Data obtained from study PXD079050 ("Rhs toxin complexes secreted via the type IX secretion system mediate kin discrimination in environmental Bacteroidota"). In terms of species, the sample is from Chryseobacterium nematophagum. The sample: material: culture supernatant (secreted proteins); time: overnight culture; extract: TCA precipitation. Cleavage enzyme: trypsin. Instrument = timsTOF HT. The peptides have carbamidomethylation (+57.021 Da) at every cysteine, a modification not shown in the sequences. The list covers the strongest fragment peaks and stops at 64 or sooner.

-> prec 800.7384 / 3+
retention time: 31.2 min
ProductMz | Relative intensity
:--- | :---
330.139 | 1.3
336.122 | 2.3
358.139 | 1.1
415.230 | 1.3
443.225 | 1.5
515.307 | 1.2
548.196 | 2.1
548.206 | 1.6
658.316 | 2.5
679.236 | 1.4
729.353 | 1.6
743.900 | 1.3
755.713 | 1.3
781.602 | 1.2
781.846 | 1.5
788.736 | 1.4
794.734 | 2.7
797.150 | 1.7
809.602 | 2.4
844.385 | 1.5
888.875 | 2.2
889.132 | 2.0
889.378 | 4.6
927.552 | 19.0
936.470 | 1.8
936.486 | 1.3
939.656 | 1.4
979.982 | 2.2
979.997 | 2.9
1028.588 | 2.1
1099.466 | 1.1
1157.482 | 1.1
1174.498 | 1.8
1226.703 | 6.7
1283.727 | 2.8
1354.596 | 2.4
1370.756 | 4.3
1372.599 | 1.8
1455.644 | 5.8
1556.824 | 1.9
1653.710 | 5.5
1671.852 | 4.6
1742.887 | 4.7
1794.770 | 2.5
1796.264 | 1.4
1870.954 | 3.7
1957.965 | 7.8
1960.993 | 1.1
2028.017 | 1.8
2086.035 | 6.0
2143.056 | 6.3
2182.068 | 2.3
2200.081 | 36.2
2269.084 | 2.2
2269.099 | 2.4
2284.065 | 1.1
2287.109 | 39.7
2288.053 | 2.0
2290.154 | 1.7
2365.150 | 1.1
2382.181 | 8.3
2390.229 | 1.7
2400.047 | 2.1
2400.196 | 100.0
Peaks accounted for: 415.230: a6, 443.225: b6, 658.316: b8, 729.353: b9, 794.734: prec-H2O+++, 844.385: b10, 927.552: y8, 1099.466: b13-H2O, 1157.482: b14-NH3, 1174.498: b14, 1226.703: y11, 1283.727: y12, 1354.596: b16-H2O, 1370.756: y13, 1372.599: b16, 1455.644: b17-H2O, 1556.824: y15, 1671.852: y16, 1742.887: y17, 1870.954: y18, 1957.965: y19, 2086.035: y21, 2143.056: y22, 2182.068: y23-H2O, 2200.081: y23, 2269.099: y24-H2O, 2287.109: y24, 2400.196: prec
Interpretation: ISGGGASQADADSGPTTPEIEALKK
How sure: secure, 99%
PTMs: none
Molecular formula: C100H166N28O40
Calculated monoisotopic mass: 2399.1816 Da
Explained intensity: 78%
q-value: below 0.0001
From protein: Tetratricopeptide repeat protein (D1632_17585, A0A3M7L824)
Protein's organism: Chryseobacterium nematophagum
Measured neutral mass: 2399.193 Da
Order not shown by the fragments: G5-A6, A11-D12, P15-T16, P18-K25